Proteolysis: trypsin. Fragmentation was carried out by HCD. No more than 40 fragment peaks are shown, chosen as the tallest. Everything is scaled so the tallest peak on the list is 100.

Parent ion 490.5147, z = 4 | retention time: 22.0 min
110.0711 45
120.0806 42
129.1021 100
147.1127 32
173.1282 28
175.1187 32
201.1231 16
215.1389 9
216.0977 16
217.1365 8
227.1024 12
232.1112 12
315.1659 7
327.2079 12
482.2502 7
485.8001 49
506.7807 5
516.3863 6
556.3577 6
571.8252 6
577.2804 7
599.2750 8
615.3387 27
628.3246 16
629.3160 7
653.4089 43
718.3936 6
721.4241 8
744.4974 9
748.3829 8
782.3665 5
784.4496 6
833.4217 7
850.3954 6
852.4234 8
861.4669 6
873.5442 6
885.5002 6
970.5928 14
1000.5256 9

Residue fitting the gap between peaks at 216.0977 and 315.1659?
The residue matching the gap of 99.0682 is valine (V), residue mass 99.0684.

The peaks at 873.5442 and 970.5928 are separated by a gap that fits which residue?
The gap amounts to 97.0486; the matching residue is proline (P) at residue mass 97.0528.

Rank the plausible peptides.
NTVSQSISGDPEIDKKIK (very strong)

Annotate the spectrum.
* 129.10 = y1-18
* 485.80 = y8^2
* 147.11 = y1
* 615.34 = y11^2
* 216.10 = b2
* 970.59 = y8
* 744.50 = y6
* 599.28 = b6-18
* 315.17 = b3
* 571.83 = y10^2
* 516.39 = y4
* 873.54 = y7